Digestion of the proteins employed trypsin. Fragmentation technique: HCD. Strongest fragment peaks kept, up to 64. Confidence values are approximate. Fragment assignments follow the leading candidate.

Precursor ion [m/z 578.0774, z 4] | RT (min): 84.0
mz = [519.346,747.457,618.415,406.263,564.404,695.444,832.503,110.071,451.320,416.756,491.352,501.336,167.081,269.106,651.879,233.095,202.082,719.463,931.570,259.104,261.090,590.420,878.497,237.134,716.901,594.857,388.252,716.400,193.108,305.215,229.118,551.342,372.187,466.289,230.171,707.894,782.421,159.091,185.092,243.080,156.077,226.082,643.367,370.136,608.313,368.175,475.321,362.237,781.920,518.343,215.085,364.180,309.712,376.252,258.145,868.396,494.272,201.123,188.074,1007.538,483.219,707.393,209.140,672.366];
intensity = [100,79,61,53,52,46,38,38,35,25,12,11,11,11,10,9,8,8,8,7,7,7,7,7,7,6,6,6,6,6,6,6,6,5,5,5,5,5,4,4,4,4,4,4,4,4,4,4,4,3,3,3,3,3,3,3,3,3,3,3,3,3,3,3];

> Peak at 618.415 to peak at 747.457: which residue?
Subtraction gives 129.042, which matches the residue mass of glutamate (E) (129.043).

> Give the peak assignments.
451.320: y1; 564.404: y2; 695.444: y3; 832.503: y4; 416.756: y4++; 931.570: y5; 466.289: y5++; 551.342: y7++; 594.857: y8++; 651.879: y9++; 716.400: y10++; 781.920: y11++; 406.263: b1; 519.346: b2; 618.415: b3; 747.457: b4; 878.497: b5; 1007.538: b6; 643.367: y9-NH3++; 707.393: y10-H2O++; 707.894: y10-NH3++; 501.336: b2-H2O; 491.352: a2; 590.420: a3; 719.463: a4; 201.123: internal-VE-CO; 202.082: internal-NS; 209.140: internal-VH-CO; 229.118: internal-VE; 233.095: internal-EM-CO; 237.134: internal-VH; 243.080: internal-EM-H2O; 258.145: internal-SGL; 259.104: internal-NSG; 261.090: internal-EM; 269.106: internal-HM; 368.175: internal-VHM; 372.187: internal-NSGL; 110.071: Imm-H; 305.215: tag ion; 716.901: y10++ isotope; 782.421: y11++ isotope

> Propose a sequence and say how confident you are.
  [TMTpro]-TIVEMENSGLVHMLK[TMTpro] (0.99)

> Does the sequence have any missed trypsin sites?
No.